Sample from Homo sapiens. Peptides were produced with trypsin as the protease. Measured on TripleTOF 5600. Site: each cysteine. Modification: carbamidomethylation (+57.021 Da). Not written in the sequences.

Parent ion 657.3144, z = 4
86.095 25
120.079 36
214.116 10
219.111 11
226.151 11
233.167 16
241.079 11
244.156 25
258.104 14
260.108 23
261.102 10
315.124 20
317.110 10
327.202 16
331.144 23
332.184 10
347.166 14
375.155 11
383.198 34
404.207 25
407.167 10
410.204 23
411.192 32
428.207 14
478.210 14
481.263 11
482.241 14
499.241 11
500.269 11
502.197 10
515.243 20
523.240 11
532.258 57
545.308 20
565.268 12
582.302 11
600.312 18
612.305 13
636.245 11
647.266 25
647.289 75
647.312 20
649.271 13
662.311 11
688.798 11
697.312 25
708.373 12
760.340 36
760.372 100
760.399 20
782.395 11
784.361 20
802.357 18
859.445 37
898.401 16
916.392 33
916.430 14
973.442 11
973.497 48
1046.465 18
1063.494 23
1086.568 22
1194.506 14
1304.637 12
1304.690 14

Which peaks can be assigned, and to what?
532.258 is y4; 647.289 is y5 +D; 760.372 is y6 +L; 859.445 is y7 +V; 973.497 is y8 +N; 1086.568 is y9 +L; 1304.690 is y11 +AF; 782.395 is y13^2+ +MQ; 258.104 is b2 +QE; 315.124 is b3 +G; 428.207 is b4 +I; 600.312 is b6 +AT; 802.357 is b8 +SD; 916.392 is b9 +N; 1063.494 is b10 +F; 1194.506 is b11 +M; 241.079 is b2-17; 410.204 is b4-18; 411.192 is b4-17; 582.302 is b6-18; 784.361 is b8-18; 898.401 is b9-18; 1046.465 is b10-17; 260.108 is int. MQ; 317.110 is int. SDN; 327.202 is int. LNV; 331.144 is int. MQA; 375.155 is int. ATSD; 86.095 is immonium L/I; 120.079 is immonium F

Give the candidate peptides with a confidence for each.
QEGIATSDNFMQAFLNVLDQCPK
Confidence in the match: high

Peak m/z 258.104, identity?
m/z 258.104 is assigned as b2, that is, the first 2 residues (QE), charge 1+.

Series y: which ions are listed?
y4, y5, y6, y7, y8, y9, y11 and y13.